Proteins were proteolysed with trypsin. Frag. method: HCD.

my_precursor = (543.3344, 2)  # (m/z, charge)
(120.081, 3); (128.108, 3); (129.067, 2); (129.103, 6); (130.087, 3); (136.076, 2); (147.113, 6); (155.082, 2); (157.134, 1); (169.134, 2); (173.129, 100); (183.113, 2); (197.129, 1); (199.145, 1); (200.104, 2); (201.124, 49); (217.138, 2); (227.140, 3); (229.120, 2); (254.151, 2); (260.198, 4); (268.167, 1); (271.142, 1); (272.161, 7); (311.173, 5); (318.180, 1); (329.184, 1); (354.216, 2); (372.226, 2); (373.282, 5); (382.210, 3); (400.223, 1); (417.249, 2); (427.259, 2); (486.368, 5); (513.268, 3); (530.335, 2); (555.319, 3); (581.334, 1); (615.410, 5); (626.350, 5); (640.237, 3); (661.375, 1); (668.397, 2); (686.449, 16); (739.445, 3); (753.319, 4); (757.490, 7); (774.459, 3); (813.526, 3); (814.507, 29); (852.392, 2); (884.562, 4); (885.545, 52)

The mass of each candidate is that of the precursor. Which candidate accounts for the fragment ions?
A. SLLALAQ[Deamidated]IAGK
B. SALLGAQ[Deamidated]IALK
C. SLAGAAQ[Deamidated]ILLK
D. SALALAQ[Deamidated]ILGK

Best fit: C

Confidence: secure
Fragment annotation: a2 at 173.129, y9 at 885.545, b2 at 201.124, y8 at 814.507, y6 at 686.449, b3 at 272.161, y7 at 757.490, y1 at 147.113, y1-H2O at 129.103, y3 at 373.282, y5 at 615.410, y4 at 486.368, b4-H2O at 311.173, y2 at 260.198, b5-H2O at 382.210, y1-NH3 at 130.087, int. AGA at 200.104, int. AG at 129.067, b2-H2O at 183.113, a5 at 372.226, int. AQ[Deamidated]IL at 427.259, b3-H2O at 254.151, b4 at 329.184, int. AGAA at 271.142, b5 at 400.223